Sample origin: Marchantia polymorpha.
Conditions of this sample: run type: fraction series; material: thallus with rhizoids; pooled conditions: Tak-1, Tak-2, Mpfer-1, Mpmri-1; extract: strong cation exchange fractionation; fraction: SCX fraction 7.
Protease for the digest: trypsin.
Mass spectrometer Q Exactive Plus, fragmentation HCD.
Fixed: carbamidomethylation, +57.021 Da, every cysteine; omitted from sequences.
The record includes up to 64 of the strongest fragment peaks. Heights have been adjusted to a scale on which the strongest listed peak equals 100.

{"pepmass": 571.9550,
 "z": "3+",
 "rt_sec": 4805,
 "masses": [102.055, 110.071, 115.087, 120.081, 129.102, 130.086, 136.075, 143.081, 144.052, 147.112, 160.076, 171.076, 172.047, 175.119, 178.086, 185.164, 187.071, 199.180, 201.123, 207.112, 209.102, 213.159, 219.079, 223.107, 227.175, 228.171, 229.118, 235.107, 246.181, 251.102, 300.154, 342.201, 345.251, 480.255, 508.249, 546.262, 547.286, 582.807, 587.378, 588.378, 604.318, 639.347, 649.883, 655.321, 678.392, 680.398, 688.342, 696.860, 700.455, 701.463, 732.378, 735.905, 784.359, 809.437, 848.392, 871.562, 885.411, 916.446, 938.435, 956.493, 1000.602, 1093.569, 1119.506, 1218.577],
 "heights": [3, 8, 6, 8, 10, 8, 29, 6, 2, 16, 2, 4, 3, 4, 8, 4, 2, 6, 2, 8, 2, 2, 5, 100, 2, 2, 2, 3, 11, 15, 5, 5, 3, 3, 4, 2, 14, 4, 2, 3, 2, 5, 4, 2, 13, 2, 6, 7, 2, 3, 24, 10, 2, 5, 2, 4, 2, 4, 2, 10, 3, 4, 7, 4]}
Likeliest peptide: SYADLAHFETAYVVK, probability 99%
Formula: C80H116N18O24 | Precursor mass error: +1.3 ppm | Cleavages seen: 10 of 14 | Precursor neutral mass: 1712.843 Da
Fragment assignments: a2 (223.107), imm. Y (136.075), y13^2+ (732.378), y1 (147.112), b2 (251.102), y9^2+ (547.286), y2 (246.181), y1-H2O (129.102), y1-NH3 (130.086), imm. H (110.071), int(YA-CO) (207.112), imm. F (120.081), y12^2+ (696.860), y12-NH3^2+ (688.342), y11^2+ (639.347), int(ADL) (300.154), y7 (809.437), y10^2+ (582.807), y9 (1093.569), y3 (345.251), imm. E (102.055), int(YA) (235.107), int(AH) (209.102), y6 (680.398), int(DL-CO) (201.123), y2-H2O (228.171), int(DL) (229.118), int(AD) (187.071)